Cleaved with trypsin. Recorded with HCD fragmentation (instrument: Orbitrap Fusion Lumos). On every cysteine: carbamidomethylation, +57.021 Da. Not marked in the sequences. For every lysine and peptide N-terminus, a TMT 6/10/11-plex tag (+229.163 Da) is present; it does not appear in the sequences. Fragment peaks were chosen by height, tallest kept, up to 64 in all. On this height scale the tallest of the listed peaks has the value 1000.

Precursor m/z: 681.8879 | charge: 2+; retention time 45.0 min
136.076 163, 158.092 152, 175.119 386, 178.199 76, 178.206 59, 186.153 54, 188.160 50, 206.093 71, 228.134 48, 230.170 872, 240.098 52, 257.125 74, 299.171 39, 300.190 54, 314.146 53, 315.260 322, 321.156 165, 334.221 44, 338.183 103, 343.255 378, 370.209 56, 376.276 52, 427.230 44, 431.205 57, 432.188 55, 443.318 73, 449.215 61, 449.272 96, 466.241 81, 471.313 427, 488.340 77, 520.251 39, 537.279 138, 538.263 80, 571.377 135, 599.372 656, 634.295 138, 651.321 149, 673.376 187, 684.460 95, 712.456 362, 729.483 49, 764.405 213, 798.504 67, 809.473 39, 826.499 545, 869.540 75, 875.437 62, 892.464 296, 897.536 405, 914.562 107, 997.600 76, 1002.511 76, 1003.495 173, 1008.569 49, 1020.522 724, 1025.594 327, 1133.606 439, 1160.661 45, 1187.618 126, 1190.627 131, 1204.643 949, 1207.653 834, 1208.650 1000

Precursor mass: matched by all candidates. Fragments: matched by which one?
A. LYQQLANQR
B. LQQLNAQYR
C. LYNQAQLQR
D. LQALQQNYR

(B)
b and y ion matches: 3 for A, 15 for B, 3 for C and 7 for D.

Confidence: near certain, 99%
Annotated peaks: immonium Y at 136.076, y1-NH3+ at 158.092, y1+ at 175.119, LN internal at 228.134, whole tag at 230.170, QQ internal at 257.125, LNA internal at 299.171, NAQ internal at 314.146, a1+ at 315.260, y2-NH3+ at 321.156, y2+ at 338.183, b1+ at 343.255, QQL internal at 370.209, QLNA internal at 427.230, a2+ at 443.318, y3-NH3+ at 449.215, y3+ at 466.241, b2+ at 471.313, y4-NH3+ at 520.251, y4+ at 537.279, a3+ at 571.377, b3+ at 599.372, y5-NH3+ at 634.295, y5+ at 651.321, precursor-NH3++ at 673.376, a4+ at 684.460, b4+ at 712.456, y6+ at 764.405, a5+ at 798.504, b5-NH3+ at 809.473, b5+ at 826.499, a6+ at 869.540, y7-NH3+ at 875.437, y7+ at 892.464, b6+ at 897.536, a7+ at 997.600, y8-NH3+ at 1003.495, b7-NH3+ at 1008.569, y8+ at 1020.522, b7+ at 1025.594